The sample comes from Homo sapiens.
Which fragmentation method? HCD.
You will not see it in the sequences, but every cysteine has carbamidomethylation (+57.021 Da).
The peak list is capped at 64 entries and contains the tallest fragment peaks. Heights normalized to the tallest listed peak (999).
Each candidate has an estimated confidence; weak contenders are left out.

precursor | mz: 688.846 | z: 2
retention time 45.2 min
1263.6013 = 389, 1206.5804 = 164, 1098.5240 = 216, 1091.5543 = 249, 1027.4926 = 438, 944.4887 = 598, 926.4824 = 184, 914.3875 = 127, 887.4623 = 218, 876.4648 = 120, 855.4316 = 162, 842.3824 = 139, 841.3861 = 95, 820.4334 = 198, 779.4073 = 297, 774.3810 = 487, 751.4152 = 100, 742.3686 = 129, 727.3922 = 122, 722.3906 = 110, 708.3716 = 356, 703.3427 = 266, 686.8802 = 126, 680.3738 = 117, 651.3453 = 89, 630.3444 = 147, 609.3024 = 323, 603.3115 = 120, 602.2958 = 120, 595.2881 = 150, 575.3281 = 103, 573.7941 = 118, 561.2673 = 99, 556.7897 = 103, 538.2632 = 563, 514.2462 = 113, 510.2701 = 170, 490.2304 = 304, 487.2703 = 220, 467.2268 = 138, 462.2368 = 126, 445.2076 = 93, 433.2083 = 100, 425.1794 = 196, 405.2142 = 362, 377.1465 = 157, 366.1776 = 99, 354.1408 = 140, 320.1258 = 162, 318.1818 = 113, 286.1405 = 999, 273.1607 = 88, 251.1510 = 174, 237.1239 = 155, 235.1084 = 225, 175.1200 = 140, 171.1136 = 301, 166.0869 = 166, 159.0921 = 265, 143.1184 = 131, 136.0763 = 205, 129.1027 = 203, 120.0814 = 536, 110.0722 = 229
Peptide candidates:
* IGDFGLATDHLAF (99%)
Calculated mass: 1375.6772 Da | Bond coverage: 12 of 12 | Source protein: eIF-2-alpha kinase GCN2 (EIF2AK4, Q9P2K8) | Organism: Homo sapiens | Precursor neutral mass: 1375.677 Da | Order not fixed by the main ion series: none
Assigned peaks: immonium H at 110.0722, immonium F at 120.0814, a2 at 143.1184, y1 at 166.0869, b2 at 171.1136, y2 at 237.1239, internal HL at 251.1510, b3 at 286.1405, internal FGL at 318.1818, internal GDF at 320.1258, internal TDH at 354.1408, internal DHL at 366.1776, internal GDFG at 377.1465, a4 at 405.2142, internal ATDH at 425.1794, b4 at 433.2083, a5 at 462.2368, internal TDHL at 467.2268, y4 at 487.2703, b5 at 490.2304, b10^2+ at 514.2462, y5 at 602.2958, b6 at 603.3115, y6 at 703.3427, y7 at 774.3810, y8 at 887.4623, y9-H2O at 926.4824, y9 at 944.4887, b10 at 1027.4926, y10 at 1091.5543, y11 at 1206.5804, y12 at 1263.6013